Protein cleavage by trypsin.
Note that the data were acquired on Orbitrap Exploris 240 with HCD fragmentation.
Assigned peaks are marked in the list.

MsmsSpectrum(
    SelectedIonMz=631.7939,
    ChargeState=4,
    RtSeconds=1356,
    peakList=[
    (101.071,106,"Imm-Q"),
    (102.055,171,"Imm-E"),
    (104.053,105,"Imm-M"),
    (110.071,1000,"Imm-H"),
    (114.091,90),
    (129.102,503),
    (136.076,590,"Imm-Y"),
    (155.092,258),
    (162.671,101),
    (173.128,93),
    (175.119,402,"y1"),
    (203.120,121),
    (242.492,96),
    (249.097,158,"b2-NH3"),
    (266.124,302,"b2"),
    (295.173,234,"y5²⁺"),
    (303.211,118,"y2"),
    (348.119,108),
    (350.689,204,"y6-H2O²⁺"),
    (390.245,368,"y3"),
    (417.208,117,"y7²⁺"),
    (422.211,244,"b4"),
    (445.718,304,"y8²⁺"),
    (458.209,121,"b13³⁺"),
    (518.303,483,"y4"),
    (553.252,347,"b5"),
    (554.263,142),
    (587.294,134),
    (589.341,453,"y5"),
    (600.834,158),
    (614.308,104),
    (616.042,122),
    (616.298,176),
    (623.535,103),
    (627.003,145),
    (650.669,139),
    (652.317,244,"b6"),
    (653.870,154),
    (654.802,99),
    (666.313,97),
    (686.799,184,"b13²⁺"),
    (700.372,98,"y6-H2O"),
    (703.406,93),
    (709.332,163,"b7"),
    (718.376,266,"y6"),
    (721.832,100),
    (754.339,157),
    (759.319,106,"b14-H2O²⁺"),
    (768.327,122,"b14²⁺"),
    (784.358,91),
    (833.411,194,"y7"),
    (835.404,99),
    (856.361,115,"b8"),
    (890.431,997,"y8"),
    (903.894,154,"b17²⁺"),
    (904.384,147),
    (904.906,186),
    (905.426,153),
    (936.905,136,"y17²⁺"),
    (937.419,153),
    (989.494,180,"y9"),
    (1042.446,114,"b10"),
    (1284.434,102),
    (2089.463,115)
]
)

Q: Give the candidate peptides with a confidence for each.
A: HQGVMVGM[+15.9949]GQ[+0.9840]KDSYVGDEAQSKR
Certainty: fairly confident

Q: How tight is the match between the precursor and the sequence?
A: Calc. m/z 631.7943, error -0.7 ppm.

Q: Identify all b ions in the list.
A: b2, b4, b5, b6, b7, b8, b10, b13, b14 and b17.